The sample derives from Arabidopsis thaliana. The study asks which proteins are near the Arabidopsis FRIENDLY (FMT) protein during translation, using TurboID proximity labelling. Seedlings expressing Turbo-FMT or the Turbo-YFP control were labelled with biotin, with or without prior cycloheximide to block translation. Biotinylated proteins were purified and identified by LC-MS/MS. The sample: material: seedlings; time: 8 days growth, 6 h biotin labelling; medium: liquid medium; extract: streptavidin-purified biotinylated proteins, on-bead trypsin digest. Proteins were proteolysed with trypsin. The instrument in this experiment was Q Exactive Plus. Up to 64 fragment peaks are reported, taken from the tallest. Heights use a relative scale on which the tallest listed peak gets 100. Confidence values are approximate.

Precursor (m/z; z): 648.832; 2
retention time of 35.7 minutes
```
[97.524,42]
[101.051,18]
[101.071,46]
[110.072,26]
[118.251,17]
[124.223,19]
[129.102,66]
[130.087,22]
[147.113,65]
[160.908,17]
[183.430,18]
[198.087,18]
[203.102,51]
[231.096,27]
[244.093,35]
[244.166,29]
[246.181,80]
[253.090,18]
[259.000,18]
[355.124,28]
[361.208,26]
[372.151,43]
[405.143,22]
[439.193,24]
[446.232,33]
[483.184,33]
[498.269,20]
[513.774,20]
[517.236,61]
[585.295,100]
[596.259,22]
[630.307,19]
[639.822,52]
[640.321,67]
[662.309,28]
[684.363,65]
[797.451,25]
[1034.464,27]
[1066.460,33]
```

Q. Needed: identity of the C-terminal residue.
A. Lysine (K).

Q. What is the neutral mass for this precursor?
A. Using (m/z − 1.00728) × 2, the mass is 1295.649 Da.

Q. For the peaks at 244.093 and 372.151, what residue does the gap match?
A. gap=128.058; residue=glutamine (Q); residue mass=128.059

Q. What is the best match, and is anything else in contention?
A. QDQQLVSHDVK (99%)

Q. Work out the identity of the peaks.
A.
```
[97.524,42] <?>
[101.051,18] <?>
[101.071,46] <a1>
[110.072,26] <immonium H>
[118.251,17] <?>
[124.223,19] <?>
[129.102,66] <y1-H2O>
[130.087,22] <y1-NH3>
[147.113,65] <y1>
[160.908,17] <?>
[183.430,18] <?>
[198.087,18] <?>
[203.102,51] <?>
[231.096,27] <?>
[244.093,35] <b2>
[244.166,29] <?>
[246.181,80] <y2>
[253.090,18] <?>
[259.000,18] <?>
[355.124,28] <b3-NH3>
[361.208,26] <y3>
[372.151,43] <b3>
[405.143,22] <?>
[439.193,24] <int. VSHD>
[446.232,33] <?>
[483.184,33] <b4-NH3>
[498.269,20] <y4>
[513.774,20] <?>
[517.236,61] <b9-H2O^2>
[585.295,100] <y5>
[596.259,22] <?>
[630.307,19] <?>
[639.822,52] <prec-H2O^2>
[640.321,67] <prec-NH3^2>
[662.309,28] <?>
[684.363,65] <y6>
[797.451,25] <y7>
[1034.464,27] <b9-NH3>
[1066.460,33] <?>
```

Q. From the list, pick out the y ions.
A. y1, y2, y3, y4, y5, y6 and y7.